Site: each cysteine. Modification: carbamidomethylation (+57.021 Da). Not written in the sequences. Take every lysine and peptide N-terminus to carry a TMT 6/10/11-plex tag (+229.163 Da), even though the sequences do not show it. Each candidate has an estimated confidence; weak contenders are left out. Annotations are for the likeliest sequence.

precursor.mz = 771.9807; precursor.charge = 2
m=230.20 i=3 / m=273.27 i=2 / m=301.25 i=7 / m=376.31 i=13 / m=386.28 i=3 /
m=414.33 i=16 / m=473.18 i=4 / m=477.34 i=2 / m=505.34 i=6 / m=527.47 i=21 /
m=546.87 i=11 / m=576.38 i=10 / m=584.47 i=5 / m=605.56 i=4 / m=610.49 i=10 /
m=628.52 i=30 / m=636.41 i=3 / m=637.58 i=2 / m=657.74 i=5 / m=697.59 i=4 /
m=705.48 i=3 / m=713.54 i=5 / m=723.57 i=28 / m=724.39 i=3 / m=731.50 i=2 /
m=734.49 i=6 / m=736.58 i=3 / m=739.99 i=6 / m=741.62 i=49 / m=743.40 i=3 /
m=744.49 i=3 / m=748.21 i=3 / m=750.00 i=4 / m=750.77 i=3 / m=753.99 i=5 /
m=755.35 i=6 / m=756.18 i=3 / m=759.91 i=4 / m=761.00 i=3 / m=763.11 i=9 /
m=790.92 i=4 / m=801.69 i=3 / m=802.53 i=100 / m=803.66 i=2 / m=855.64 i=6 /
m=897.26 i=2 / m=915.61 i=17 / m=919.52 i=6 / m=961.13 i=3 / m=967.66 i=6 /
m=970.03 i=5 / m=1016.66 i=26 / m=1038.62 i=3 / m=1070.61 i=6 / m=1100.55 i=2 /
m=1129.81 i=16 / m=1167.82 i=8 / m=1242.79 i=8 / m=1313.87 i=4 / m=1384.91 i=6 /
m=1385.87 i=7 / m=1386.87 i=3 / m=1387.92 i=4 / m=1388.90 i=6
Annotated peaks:
ion	m/z
y5+	802.53
b5+	741.62
b4+	628.52
b5-H2O+	723.57
y7+	1016.66
b3+	527.47
y6+	915.61
b2+	414.33
y8+	1129.81
y1+	376.31
y3+	576.38
b4-H2O+	610.49
parent-H2O++	763.11
b9+	1167.82
y9+	1242.79
b1+	301.25
y2+	505.34
b7+	967.66
a5+	713.54
a2+	386.28
b8+	1038.62
y4+	705.48
b5-H2O+ M+1	724.39
a1+	273.27
y5+ M+1	803.66
Rank 1: ALLTIPEAEK (almost certain, 99%)
Modifications: only the fixed ones | Precursor mass error: +2.2 ppm | Bonds covered: 9 of 9 | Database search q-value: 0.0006 | Protein match: Cullin-associated NEDD8-dissociated protein 1 (CAND1, Q86VP6) | Position in protein: 1182-1191 | Protein's organism: Homo sapiens | Peptide ends: one end was not made by the enzyme | Residues whose order the peaks leave open: none

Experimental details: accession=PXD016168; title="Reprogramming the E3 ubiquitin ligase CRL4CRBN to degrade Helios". The sample was obtained from Homo sapiens. The sample: run type: fraction series; strain: Jurkat; material: cells; health: T-cell acute lymphoblastic leukemia cell line; time: 4 hours; tmt channels: vehicle (DMSO) x3, ALV1 1 µM, ALV2 1 µM; fraction: 19. The enzyme used for digestion was trypsin. The fragmentation method was CID, and the measurements were made on Orbitrap Fusion Lumos. MS2 resolution: low (0.5 m/z tolerance).